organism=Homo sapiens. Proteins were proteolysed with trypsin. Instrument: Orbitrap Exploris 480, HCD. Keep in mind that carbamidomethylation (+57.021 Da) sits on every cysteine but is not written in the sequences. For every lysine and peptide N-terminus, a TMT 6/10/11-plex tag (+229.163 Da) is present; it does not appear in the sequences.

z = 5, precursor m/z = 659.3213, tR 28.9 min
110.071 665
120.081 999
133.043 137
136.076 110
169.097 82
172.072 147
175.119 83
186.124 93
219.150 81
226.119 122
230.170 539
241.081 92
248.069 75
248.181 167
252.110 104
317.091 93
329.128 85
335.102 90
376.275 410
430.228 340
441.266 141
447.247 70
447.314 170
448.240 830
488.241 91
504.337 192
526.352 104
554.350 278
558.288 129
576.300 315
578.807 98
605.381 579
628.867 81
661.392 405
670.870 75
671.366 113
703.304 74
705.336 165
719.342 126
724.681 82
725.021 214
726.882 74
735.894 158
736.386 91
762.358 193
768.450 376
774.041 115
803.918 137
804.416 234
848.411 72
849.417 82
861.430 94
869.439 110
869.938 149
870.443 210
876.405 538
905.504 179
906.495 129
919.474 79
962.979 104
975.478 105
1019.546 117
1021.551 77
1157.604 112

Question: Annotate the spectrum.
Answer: y1 = 376.275; y2 = 504.337; y3 = 605.381; y4 = 768.450; y5 = 905.504; y6 = 1019.546; y7++ = 578.807; y9++ = 670.870; y11++ = 803.918; y12++ = 869.439; b1 = 448.240; b2 = 576.300; b3 = 705.336; b4 = 762.358; b5 = 876.405; b6 = 975.478; y10-NH3++ = 726.882; b2-H2O = 558.288; a5 = 848.411; GN internal = 172.072; SC internal = 248.069; HN internal = 252.110; SCS-H2O internal = 317.091; SCS internal = 335.102; immonium H = 110.071; immonium F = 120.081; immonium C(cam) = 133.043; immonium Y = 136.076; tag ion = 230.170; y9++ iso1 = 671.366; y11++ iso1 = 804.416; y12++ iso1 = 869.938; y12++ iso2 = 870.443

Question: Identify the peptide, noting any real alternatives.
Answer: W[Dioxidation]QEGNVFSCSVMHEALHNHYTQK
Conf.: 0.90

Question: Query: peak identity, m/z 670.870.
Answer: The peak at m/z 670.870 is the ion y9++, which here means the last 9 residues (ALHNHYTQK), charge 2+.

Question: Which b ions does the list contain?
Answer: b1, b2, b3, b4, b5 and b6.

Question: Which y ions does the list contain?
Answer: y1, y2, y3, y4, y5, y6, y7, y9, y11 and y12.